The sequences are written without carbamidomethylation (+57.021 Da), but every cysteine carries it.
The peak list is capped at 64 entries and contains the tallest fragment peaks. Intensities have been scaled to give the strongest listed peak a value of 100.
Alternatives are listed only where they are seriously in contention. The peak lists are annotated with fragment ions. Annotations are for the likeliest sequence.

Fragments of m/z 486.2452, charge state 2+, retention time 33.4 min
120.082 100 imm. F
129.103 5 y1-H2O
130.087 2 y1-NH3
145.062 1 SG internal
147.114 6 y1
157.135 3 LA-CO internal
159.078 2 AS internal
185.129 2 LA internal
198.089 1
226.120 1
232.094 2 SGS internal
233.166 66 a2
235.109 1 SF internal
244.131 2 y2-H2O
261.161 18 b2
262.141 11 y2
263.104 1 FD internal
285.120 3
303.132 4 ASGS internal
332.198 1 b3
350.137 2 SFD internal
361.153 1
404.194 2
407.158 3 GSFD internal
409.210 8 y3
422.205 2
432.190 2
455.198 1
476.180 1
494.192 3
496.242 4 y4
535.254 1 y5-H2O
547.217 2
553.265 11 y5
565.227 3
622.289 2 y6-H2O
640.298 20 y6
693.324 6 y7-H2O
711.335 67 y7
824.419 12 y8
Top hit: FLASGSFDK (high)
Modified residues: none; Error: -0.2 ppm; Intensity explained: 94%; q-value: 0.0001; From protein: F-box-like/WD repeat-containing protein TBL1XR1 (LOC113492719, A0A7E5VCX7); Location: 447-455

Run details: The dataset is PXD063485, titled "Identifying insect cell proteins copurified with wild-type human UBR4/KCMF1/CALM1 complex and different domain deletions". The sample originates from Trichoplusia ni. Recorded for this sample: strain: High Five cells; material: purified recombinant human UBR4/KCMF1/CALM1 complex with copurified insect proteins; extract: HisTrap affinity and size-exclusion purification. Enzyme used for proteolysis: trypsin. Precursors were fragmented using HCD; instrument: Orbitrap Exploris 480.